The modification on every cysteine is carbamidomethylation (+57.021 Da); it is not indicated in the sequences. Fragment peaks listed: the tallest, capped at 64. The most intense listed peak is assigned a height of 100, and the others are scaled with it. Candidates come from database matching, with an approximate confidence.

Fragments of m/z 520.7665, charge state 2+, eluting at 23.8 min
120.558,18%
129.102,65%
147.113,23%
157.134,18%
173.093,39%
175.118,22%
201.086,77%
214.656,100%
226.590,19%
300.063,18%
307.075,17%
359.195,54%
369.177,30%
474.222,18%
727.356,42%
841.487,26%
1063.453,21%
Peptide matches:
* AELPGVDPDK (99%)
Share of listed intensity explained: 57% | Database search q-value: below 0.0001 | Protein match: Alpha-crystallin (hspX, P9WMK1) | Position in protein: 55-64 | Organism: Mycobacterium tuberculosis | Stretches of unproven order: A1-E2, P4-V6, P8-D9
Peak labels: y1 at 147.113, y3 at 359.195, y4 at 474.222, y7 at 727.356, b2 at 201.086, y1-H2O at 129.102, a2 at 173.093, PGVD internal at 369.177

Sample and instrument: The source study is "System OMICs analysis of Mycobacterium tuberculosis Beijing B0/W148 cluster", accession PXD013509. Source organism: Mycobacterium tuberculosis. The proteins had been digested by trypsin. Instrument of acquisition: Q Exactive.